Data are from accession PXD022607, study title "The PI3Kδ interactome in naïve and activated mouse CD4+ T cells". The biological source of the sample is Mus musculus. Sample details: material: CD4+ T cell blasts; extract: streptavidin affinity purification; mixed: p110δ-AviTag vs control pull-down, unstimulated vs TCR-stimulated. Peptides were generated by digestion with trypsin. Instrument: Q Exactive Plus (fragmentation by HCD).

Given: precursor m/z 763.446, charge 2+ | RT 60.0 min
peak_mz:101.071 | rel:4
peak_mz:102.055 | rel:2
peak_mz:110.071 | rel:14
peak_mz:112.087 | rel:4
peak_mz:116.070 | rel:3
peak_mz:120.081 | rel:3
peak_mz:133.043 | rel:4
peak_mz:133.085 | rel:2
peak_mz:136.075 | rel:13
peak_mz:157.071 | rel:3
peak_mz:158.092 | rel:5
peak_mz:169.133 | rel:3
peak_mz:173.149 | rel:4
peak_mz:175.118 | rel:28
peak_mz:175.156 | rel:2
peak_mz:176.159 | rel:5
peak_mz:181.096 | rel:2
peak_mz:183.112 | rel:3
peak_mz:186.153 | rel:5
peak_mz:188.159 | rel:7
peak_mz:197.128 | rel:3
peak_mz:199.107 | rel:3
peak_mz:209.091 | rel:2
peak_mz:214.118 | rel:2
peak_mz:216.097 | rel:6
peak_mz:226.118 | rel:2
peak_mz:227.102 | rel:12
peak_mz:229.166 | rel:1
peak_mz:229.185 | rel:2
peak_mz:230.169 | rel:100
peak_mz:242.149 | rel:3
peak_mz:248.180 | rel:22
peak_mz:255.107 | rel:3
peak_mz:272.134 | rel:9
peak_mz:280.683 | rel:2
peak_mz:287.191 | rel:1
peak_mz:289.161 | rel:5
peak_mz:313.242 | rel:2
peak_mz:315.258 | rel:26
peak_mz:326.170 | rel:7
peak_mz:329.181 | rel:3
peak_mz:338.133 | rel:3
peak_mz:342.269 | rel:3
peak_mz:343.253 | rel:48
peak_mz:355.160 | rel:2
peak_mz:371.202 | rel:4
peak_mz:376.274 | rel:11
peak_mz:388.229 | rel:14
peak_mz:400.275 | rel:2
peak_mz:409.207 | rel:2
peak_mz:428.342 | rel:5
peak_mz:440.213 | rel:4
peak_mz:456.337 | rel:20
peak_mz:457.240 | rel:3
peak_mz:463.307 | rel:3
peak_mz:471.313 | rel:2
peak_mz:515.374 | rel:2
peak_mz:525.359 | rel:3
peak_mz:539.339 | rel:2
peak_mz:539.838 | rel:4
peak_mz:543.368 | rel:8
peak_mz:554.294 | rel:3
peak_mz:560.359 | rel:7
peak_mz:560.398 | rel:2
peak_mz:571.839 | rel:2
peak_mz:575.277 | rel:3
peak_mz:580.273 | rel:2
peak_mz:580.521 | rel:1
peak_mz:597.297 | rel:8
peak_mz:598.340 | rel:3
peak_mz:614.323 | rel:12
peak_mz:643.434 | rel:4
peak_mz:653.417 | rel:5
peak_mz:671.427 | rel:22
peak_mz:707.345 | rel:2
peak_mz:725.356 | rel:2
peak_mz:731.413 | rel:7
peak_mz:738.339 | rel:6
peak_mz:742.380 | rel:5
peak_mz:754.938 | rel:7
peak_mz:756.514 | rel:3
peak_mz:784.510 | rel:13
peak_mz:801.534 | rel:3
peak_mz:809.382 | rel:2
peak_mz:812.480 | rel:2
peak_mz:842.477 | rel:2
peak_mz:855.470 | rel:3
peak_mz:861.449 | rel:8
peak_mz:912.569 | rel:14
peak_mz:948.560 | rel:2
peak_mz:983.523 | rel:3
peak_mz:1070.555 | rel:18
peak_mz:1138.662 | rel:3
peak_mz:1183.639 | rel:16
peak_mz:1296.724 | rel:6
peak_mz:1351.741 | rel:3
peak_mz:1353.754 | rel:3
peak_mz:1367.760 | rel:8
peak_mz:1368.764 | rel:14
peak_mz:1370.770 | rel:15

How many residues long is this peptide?
Its length is 11 residues.

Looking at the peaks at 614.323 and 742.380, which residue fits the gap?
Between the peaks lies a gap of 128.057, matching glutamine (Q), for which the residue mass is 128.059.

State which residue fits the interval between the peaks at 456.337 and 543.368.
Gap: 87.031 | Match: serine (S) | Residue mass: 87.032

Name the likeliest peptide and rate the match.
[TMT6plex]-LISQIQPEVNR
Assignment confidence: 99%
Other candidates: -

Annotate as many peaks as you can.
{"101.07": "immonium Q", "102.06": "immonium E", "112.09": "immonium R-NH3", "158.09": "y1-NH3", "175.12": "y1", "199.11": "int PE-CO", "209.09": "int PE-H2O", "214.12": "int VN", "216.10": "int SQ", "226.12": "int QP", "227.10": "int PE", "230.17": "whole tag", "242.15": "int QI", "272.13": "y2-NH3", "289.16": "y2", "315.26": "a1", "326.17": "int PEV", "329.18": "int ISQ", "343.25": "b1", "355.16": "int QPE", "371.20": "y3-NH3", "388.23": "y3", "428.34": "a2", "440.21": "int PEVN", "456.34": "b2", "457.24": "int SQIQ", "515.37": "a3", "525.36": "b3-H2O", "543.37": "b3", "597.30": "y5-NH3", "614.32": "y5", "643.43": "a4", "653.42": "b4-H2O", "671.43": "b4", "725.36": "y6-NH3", "742.38": "y6", "754.94": "precursor-NH3²⁺", "756.51": "a5", "784.51": "b5", "855.47": "y7", "912.57": "b6", "983.52": "y8", "1070.56": "y9", "1138.66": "b8", "1183.64": "y10"}

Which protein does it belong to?
Lymphocyte-specific helicase (Hells, Q60848), residues 514 to 524.

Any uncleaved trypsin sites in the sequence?
No, none.

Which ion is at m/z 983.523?
For m/z 983.523, the assignment is y8: the last 8 residues (QIQPEVNR), charge 1+.